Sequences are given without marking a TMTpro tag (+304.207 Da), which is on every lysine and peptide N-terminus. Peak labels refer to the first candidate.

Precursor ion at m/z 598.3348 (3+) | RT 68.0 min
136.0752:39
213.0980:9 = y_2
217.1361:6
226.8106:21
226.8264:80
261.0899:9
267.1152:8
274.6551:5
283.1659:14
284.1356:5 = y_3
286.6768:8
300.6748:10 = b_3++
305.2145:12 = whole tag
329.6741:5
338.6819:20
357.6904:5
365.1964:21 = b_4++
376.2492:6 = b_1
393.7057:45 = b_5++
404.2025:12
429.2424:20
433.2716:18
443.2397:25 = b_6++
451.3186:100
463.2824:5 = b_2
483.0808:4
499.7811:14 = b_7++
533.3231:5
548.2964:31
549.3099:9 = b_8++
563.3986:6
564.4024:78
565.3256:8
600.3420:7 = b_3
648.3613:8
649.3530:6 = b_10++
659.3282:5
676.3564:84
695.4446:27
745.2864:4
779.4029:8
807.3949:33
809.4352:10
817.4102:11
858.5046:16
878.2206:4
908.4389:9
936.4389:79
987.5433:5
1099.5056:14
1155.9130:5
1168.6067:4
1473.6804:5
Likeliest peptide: ASHEGVLVAEVIAGH (high, 99%)
PTMs: only the fixed ones | Precursor mass error: +1.2 ppm | Matched intensity: 17% | Protein: Dihydrolipoyl dehydrogenase (pdhD, Q6MPR7) | Protein positions: 323-337 | Organism: Bdellovibrio bacteriovorus | Peptide ends: one end was not made by the enzyme | Residues the ladder does not order: A9-E10, V11-I12, G14-H15

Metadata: The proteins were cleaved with trypsin. Instrument = Orbitrap Fusion Lumos.